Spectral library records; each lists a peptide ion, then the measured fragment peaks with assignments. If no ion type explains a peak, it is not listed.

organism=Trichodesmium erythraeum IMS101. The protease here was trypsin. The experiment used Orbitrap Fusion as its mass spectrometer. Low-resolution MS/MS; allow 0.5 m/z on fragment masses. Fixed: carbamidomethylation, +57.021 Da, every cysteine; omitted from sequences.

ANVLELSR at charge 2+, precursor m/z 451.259
- 158.17 97 <a2 or y1-NH3>
- 169.05 201 <b2-NH3>
- 175.15 177 <y1>
- 186.08 693 <b2>
- 245.12 106 <y2-NH3>
- 257.15 28 <a3>
- 262.15 78 <y2>
- 268.14 48 <b3-NH3>
- 285.14 118 <b3>
- 357.22 26 <y3-H2O>
- 358.20 73 <y3-NH3>
- 359.16 20 <y3-NH3 13C>
- 375.25 274 <y3>
- 376.19 53 <y3 13C>
- 486.24 113 <y4-H2O>
- 504.26 719 <y4>
- 505.23 257 <y4 13C>
- 599.30 42 <y5-H2O>
- 600.30 46 <y5-NH3>
- 601.33 18 <y5-NH3 13C>
- 617.34 999 <y5>
- 618.34 455 <y5 13C>
- 716.39 446 <y6>
- 717.38 243 <y6 13C>
- 813.39 21 <y7-NH3>
- 830.44 29 <y7>
Conf.: very strong, 99%

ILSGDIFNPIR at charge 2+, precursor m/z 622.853
- 175.13 61 <y1>
- 199.24 385 <a2>
- 227.17 139 <b2>
- 288.21 22 <y2>
- 368.23 87 <y3-NH3>
- 369.21 16 <y3-NH3 13C>
- 385.26 86 <y3>
- 386.25 20 <y3 13C>
- 482.27 40 <y4-NH3>
- 486.26 20 <b5>
- 499.27 92 <y4>
- 500.29 18 <y4 13C>
- 646.33 240 <y5>
- 647.35 77 <y5 13C>
- 759.44 317 <y6>
- 760.42 117 <y6 13C>
- 874.46 71 <y7>
- 875.49 31 <y7 13C>
- 931.44 161 <y8>
- 932.47 87 <y8 13C>
- 1000.47 31 <y9-H2O>
- 1018.51 999 <y9>
- 1131.55 126 <y10>
- 1132.54 69 <y10 13C>
Conf.: very strong, 99%